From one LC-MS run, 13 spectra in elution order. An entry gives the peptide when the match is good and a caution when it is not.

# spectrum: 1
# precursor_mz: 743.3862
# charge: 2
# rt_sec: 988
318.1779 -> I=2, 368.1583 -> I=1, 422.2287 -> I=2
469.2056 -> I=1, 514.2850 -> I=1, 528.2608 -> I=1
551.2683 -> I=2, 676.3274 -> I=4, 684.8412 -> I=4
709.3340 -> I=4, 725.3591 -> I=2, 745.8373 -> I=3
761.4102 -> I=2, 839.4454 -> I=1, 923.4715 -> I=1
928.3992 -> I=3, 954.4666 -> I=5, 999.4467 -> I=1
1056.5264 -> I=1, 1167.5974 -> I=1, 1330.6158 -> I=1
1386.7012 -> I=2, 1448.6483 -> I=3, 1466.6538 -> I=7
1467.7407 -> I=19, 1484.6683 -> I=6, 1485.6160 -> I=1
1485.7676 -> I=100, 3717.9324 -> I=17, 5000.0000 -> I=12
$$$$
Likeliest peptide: QRPSQEIDTLNGK
Chance of being right: 90%
Mass error: -0.3 ppm
Share of listed intensity explained: 54%
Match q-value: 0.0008
Observed mass: 1484.758 Da
Peaks accounted for: y3 +NGK = 318.1779; b7 = 839.4454; b8 +D = 954.4666; b9++ +T = 528.2608; b6-NH3 = 709.3340; precursor = 1485.7676

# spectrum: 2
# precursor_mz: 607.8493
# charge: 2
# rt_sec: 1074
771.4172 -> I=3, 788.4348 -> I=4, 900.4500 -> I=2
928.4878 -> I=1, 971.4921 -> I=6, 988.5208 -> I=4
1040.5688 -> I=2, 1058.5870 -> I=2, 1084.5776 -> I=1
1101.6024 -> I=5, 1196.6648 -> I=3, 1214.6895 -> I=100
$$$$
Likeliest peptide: ILAESEQIRR
Chance of being right: 90%
Mass error: +5.1 ppm
Share of listed intensity explained: 95%
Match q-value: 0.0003
Observed mass: 1213.684 Da
Peaks accounted for: y6 = 788.4348; y8 +AE = 988.5208; y9 +L = 1101.6024; b9 = 1040.5688; y6-NH3 = 771.4172; y7-NH3 = 900.4500; y8-NH3 = 971.4921; y9-NH3 = 1084.5776; precursor = 1214.6895

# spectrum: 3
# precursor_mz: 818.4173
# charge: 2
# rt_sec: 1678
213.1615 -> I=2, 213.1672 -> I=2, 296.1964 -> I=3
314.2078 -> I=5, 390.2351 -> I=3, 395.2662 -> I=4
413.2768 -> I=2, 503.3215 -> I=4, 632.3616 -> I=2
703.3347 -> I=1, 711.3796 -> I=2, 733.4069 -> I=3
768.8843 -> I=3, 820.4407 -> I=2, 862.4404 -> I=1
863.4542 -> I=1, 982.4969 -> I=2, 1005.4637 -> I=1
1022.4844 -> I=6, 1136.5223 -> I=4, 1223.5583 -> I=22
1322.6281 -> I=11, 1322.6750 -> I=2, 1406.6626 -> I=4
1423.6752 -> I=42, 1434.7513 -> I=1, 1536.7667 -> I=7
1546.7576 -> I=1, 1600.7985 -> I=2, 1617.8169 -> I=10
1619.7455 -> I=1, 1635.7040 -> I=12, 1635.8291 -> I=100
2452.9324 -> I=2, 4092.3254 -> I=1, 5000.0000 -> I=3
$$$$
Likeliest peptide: VITVSNC[Carbamidomethyl]ETELKDK
Chance of being right: 99%
Mass error: +0.9 ppm
Share of listed intensity explained: 82%
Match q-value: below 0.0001
Observed mass: 1634.820 Da
Peaks accounted for: y3 +KDK = 390.2351; y4 +L = 503.3215; y5 +E = 632.3616; y6 +T = 733.4069; y8 +C[Carbamidomethyl]E = 1022.4844; y9 +N = 1136.5223; y10 +S = 1223.5583; y11 +V = 1322.6281; y12 +T = 1423.6752; y13 +I = 1536.7667; y13++ = 768.8843; b2 +VI = 213.1615; b3 +T = 314.2078; b4 +V = 413.2768; y8-NH3 = 1005.4637; y12-H2O++ = 703.3347; b3-H2O = 296.1964; b4-H2O = 395.2662; precursor = 1635.8291

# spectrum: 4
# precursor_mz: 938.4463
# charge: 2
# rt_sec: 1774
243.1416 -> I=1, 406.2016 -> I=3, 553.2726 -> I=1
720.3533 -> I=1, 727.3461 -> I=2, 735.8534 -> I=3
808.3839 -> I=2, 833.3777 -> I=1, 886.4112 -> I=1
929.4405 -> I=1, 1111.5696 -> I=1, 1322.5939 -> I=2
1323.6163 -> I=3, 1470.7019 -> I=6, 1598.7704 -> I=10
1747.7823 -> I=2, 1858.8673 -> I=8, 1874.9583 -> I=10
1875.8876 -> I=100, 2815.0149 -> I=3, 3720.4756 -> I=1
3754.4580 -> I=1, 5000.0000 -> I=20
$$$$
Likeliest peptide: LYEFPDHNDENKLNK
Chance of being right: 90%
Mass error: -1.0 ppm
Share of listed intensity explained: 12%
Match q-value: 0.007
Observed mass: 1874.878 Da
Peaks accounted for: y9 = 1111.5696; y11 +PD = 1323.6163; y12 +F = 1470.7019; y12++ = 735.8534; b3 +LYE = 406.2016; b4 +F = 553.2726; b13++ = 808.3839; y12-NH3++ = 727.3461; precursor-H2O++ = 929.4405

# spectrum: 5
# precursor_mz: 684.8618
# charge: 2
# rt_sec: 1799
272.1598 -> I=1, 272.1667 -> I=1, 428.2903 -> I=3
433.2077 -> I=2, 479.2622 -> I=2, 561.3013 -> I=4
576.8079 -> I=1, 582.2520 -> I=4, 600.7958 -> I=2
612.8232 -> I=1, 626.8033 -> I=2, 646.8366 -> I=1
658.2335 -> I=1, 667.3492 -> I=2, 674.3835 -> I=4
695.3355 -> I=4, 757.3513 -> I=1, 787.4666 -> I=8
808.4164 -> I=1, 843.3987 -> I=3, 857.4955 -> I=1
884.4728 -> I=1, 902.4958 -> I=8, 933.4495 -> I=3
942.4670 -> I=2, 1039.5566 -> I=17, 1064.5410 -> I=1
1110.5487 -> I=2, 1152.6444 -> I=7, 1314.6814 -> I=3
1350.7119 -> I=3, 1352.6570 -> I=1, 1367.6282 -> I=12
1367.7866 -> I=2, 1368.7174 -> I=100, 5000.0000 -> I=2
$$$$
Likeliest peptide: SELHDLLKEER
Chance of being right: 99%
Mass error: +3.3 ppm
Share of listed intensity explained: 76%
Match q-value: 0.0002
Observed mass: 1367.709 Da
Peaks accounted for: y3 +EER = 433.2077; y4 +K = 561.3013; y5 +L = 674.3835; y6 +L = 787.4666; y7 +D = 902.4958; y8 +H = 1039.5566; y9 +L = 1152.6444; b5 = 582.2520; b6 +L = 695.3355; b7 +L = 808.4164; y7-H2O = 884.4728; precursor = 1368.7174; int(LHDL) = 479.2622

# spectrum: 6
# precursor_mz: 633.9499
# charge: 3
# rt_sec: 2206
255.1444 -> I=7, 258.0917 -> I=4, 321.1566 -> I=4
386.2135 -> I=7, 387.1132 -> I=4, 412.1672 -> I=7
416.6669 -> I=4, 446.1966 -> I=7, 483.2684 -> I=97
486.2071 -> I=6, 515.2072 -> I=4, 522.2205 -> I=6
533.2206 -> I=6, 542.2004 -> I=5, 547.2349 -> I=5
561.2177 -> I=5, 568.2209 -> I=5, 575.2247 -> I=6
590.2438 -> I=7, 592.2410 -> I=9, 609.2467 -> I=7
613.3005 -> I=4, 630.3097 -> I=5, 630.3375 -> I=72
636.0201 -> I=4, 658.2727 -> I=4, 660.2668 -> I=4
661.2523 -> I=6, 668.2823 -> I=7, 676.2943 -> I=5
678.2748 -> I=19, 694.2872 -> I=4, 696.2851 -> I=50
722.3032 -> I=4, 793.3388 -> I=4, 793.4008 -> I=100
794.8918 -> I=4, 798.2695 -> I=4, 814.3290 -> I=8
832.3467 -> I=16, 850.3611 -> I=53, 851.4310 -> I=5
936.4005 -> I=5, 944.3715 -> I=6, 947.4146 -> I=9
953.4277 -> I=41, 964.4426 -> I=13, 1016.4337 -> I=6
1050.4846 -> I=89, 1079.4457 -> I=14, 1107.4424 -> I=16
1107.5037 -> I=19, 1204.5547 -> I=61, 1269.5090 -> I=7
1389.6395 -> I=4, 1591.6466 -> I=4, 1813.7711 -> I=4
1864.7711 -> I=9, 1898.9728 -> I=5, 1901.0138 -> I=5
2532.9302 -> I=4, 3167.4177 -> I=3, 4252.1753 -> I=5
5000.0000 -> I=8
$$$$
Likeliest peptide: YKDDSSPGPC[Carbamidomethyl]YFPNPR
Chance of being right: 99%
Mass error: +1.1 ppm
Share of listed intensity explained: 77%
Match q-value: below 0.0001
Observed mass: 1898.828 Da
Peaks accounted for: y3 +NPR = 386.2135; y4 +P = 483.2684; y5 +F = 630.3375; y6 +Y = 793.4008; y7 +C[Carbamidomethyl] = 953.4277; y8 +P = 1050.4846; y9 +G = 1107.5037; y10 +P = 1204.5547; b4 = 522.2205; b5 +S = 609.2467; b6 +S = 696.2851; b7 +P = 793.3388; b8 +G = 850.3611; b9 +P = 947.4146; b10 +C[Carbamidomethyl] = 1107.4424; y2-NH3 = 255.1444; y7-NH3 = 936.4005; y14-NH3 = 1591.6466; b6-H2O = 678.2748; b8-H2O = 832.3467; a10 = 1079.4457; int(PC[Carbamidomethyl]) = 258.0917; int(PGPC[Carbamidomethyl]) = 412.1672; int(PC[Carbamidomethyl]YF) = 568.2209; int(PGPC[Carbamidomethyl]YF) = 722.3032

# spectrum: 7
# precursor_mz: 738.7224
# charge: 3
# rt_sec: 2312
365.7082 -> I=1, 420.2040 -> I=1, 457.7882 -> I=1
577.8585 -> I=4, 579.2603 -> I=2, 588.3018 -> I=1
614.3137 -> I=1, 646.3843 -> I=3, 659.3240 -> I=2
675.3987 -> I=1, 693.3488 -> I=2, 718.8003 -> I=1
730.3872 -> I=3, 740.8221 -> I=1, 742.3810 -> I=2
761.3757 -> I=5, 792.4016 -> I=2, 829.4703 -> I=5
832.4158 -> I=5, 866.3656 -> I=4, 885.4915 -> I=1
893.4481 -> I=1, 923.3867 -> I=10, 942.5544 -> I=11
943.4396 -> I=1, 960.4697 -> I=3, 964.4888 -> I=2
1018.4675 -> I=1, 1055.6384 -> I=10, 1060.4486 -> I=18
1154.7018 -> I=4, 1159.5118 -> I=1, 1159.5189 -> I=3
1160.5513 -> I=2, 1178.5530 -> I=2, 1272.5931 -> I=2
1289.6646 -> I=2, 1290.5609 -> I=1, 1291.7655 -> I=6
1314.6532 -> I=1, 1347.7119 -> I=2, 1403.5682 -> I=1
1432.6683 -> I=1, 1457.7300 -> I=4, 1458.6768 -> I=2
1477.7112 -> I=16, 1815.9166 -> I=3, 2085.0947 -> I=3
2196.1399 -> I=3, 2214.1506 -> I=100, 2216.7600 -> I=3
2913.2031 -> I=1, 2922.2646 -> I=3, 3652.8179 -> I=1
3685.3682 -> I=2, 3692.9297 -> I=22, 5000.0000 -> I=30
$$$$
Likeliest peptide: ELRPPHVILVHGESTEMNR
Chance of being right: 99%
Mass error: +3.5 ppm
Share of listed intensity explained: 58%
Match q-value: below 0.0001
Observed mass: 2213.145 Da
Peaks accounted for: y3 +MNR = 420.2040; y7 = 866.3656; y8 +G = 923.3867; y9 +H = 1060.4486; y10 +V = 1159.5189; y11 +L = 1272.5931; y12++ +I = 693.3488; y16 = 1815.9166; y18 +LR = 2085.0947; b6 = 730.3872; b6++ = 365.7082; b7 +V = 829.4703; b8 +I = 942.5544; b9 +L = 1055.6384; b10 +V = 1154.7018; b10++ = 577.8585; b11 +H = 1291.7655; b11++ = 646.3843; precursor = 2214.1506

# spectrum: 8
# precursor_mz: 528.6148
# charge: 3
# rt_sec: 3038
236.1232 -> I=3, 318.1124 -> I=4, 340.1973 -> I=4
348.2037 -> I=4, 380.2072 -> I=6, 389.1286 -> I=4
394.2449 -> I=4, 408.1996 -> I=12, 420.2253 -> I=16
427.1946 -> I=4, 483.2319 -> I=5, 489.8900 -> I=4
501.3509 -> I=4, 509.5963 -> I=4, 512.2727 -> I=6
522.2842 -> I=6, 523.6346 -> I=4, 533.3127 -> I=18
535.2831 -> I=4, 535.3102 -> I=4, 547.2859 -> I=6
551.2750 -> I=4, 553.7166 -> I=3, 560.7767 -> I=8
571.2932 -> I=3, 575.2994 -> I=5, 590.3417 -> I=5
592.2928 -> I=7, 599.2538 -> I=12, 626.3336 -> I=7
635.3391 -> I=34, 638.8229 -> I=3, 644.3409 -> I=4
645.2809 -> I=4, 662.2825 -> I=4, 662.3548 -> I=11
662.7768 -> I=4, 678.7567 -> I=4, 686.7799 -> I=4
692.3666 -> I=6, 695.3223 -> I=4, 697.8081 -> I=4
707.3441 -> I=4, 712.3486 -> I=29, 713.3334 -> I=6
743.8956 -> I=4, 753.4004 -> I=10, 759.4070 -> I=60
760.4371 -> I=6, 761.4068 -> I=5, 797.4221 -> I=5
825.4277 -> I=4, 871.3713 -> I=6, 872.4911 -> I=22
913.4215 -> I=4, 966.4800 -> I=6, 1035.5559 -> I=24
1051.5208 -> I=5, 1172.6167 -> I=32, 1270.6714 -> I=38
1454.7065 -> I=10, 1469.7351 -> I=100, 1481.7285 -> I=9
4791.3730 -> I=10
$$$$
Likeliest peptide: LSNPHYLPEIC[Carbamidomethyl]IK
Chance of being right: 99%
Mass error: +3.0 ppm
Share of listed intensity explained: 42%
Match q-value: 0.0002
Observed mass: 1582.823 Da
Peaks accounted for: y3 +C[Carbamidomethyl]IK = 420.2253; y4 +I = 533.3127; y5 +E = 662.3548; y6 +P = 759.4070; y6++ = 380.2072; y7 +L = 872.4911; y8 +Y = 1035.5559; y9 +H = 1172.6167; y10++ +P = 635.3391; b6 = 712.3486; b7 +L = 825.4277; b9 +PE = 1051.5208; y5-H2O = 644.3409; y10-H2O++ = 626.3336; b6-NH3 = 695.3223

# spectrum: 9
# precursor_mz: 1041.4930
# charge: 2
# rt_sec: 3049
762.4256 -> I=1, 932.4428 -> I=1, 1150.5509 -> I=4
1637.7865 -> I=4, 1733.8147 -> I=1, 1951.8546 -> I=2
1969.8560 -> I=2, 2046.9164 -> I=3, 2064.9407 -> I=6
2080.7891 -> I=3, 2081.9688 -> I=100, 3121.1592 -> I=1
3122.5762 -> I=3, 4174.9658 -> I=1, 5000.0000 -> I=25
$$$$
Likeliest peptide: GWSNPYNISGEDRPFSAGK
Chance of being right: 60%
Observed mass: 2080.971 Da
Peaks accounted for: y7 = 762.4256; y11 = 1150.5509; y15 = 1637.7865; b8 = 932.4428; y16-H2O = 1733.8147; precursor = 2081.9688

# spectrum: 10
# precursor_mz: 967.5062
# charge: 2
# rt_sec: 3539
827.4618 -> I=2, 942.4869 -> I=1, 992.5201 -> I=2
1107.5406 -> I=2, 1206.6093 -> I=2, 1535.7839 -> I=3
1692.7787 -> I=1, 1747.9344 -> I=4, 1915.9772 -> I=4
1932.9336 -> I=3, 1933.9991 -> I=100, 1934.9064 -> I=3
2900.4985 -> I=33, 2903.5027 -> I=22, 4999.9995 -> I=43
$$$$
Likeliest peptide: ADLVSNKVDGYLENQLR
Chance of being right: 90%
Mass error: +3.8 ppm
Share of listed intensity explained: 52%
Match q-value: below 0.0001
Observed mass: 1932.998 Da
Peaks accounted for: y8 = 992.5201; y9 +D = 1107.5406; y10 +V = 1206.6093; y13 +SNK = 1535.7839; y15 +LV = 1747.9344; b8 = 827.4618; b9 +D = 942.4869; precursor = 1933.9991

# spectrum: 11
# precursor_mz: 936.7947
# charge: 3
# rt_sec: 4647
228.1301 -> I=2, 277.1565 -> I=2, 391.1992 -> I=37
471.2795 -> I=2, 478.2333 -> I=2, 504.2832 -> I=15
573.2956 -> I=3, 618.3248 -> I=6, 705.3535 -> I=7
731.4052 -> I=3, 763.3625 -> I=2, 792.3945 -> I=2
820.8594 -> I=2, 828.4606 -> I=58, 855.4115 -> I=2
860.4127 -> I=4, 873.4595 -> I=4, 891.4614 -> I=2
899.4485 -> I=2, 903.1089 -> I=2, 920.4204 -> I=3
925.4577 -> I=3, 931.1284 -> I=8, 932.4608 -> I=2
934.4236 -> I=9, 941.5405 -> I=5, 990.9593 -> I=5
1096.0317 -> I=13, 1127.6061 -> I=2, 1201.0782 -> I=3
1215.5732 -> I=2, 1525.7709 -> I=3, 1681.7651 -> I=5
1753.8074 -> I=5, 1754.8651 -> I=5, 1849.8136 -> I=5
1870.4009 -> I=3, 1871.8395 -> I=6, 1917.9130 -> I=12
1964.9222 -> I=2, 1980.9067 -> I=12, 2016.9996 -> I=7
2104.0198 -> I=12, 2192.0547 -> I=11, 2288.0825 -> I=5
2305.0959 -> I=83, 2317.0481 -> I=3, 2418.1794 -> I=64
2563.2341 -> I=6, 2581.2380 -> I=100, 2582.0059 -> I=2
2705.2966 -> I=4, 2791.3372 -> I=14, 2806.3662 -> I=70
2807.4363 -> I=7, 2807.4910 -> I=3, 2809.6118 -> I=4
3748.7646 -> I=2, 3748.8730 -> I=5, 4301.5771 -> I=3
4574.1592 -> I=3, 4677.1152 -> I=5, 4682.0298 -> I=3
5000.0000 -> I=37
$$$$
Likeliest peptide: NLYINSSVYTEHMEWIPIGNQATK
Chance of being right: 99%
Mass error: +1.2 ppm
Share of listed intensity explained: 70%
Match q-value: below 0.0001
Observed mass: 2807.362 Da
Peaks accounted for: y7 = 731.4052; y8 +P = 828.4606; y9 +I = 941.5405; y9++ = 471.2795; y10 +W = 1127.6061; y15 = 1754.8651; y16 +Y = 1917.9130; y17 +V = 2016.9996; y18 +S = 2104.0198; y20 +NS = 2305.0959; y21 +I = 2418.1794; y22 +Y = 2581.2380; b2 +NL = 228.1301; b3 +Y = 391.1992; b4 +I = 504.2832; b5 +N = 618.3248; b6 +S = 705.3535; b7 +S = 792.3945; b8 +V = 891.4614; b14 = 1681.7651; b15++ +W = 934.4236; b16 +I = 1980.9067; b16++ = 990.9593; b18++ +PI = 1096.0317; y20-NH3 = 2288.0825; y21-NH3++ = 1201.0782; y22-H2O = 2563.2341; b8-H2O = 873.4595; b15-H2O = 1849.8136; precursor-NH3+++ = 931.1284; int(LY) = 277.1565; int(YINS) = 478.2333

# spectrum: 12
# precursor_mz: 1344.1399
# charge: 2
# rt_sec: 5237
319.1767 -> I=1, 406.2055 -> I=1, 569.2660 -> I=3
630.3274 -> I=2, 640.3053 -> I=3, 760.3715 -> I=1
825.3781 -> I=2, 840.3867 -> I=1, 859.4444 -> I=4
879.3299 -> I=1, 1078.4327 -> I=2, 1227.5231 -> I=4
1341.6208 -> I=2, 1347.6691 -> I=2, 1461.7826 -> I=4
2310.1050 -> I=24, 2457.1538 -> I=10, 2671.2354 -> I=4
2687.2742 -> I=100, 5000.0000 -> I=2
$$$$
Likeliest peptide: MVFPGVEVNNFIIGSEEGQAYSGSR
Chance of being right: 90%
Mass error: -1.7 ppm
Share of listed intensity explained: 90%
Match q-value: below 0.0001
Observed mass: 2686.265 Da
Peaks accounted for: y3 +GSR = 319.1767; y4 +S = 406.2055; y5 +Y = 569.2660; y6 +A = 640.3053; y8 +GQ = 825.3781; y12 = 1227.5231; y22 = 2310.1050; y23 +F = 2457.1538; b7 = 760.3715; b8 +V = 859.4444; b12 = 1347.6691; precursor = 2687.2742

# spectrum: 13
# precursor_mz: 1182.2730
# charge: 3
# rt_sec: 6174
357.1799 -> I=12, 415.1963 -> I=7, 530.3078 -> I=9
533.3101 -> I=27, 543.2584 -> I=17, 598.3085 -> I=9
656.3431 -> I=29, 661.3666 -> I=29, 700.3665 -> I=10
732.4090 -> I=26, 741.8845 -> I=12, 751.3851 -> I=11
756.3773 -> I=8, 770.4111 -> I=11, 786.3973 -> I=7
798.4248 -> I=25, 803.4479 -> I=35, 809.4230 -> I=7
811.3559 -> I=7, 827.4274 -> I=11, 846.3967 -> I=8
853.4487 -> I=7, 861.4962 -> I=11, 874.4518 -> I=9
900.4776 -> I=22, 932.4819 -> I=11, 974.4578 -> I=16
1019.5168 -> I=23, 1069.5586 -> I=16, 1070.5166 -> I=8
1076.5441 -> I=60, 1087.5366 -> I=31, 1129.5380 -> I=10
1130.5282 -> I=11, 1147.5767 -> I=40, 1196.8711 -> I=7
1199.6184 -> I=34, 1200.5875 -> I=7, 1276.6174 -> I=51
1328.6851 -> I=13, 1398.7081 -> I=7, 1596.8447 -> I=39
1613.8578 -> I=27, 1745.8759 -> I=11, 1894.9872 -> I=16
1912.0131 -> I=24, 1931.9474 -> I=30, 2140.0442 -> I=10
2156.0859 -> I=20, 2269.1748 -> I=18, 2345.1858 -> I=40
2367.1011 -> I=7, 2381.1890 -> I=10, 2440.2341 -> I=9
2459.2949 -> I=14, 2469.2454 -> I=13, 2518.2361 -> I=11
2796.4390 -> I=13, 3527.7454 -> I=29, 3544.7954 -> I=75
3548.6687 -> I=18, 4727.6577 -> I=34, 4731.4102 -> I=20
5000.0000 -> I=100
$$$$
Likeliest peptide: QLINDLDQIIQATLWLDQM[Oxidation]EAGSEAAQC[Carbamidomethyl]LLK
Chance of being right: 85%
Mass error: +10.8 ppm
Share of listed intensity explained: 30%
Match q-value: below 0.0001
Observed mass: 3543.797 Da
Peaks accounted for: y4 = 533.3101; y5 +Q = 661.3666; y6 +A = 732.4090; y7 +A = 803.4479; y8 +E = 932.4819; y9 +S = 1019.5168; y10 +G = 1076.5441; y11 +A = 1147.5767; y12 +E = 1276.6174; b19 = 2269.1748; b21 +EA = 2469.2454; y17-H2O++ = 974.4578; b20-NH3 = 2381.1890; int(WLD) = 415.1963; int(WLDQ) = 543.2584

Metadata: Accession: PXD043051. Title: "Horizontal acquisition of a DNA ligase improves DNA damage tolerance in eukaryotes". This sample is of Adineta vaga origin. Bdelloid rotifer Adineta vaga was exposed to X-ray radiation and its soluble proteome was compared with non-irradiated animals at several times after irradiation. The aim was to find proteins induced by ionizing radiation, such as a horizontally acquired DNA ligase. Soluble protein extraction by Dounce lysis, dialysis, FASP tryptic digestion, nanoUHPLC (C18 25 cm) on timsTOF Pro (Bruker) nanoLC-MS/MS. Sample conditions: material: whole animal soluble protein extract. Enzyme: trypsin. Spectra from timsTOF Pro.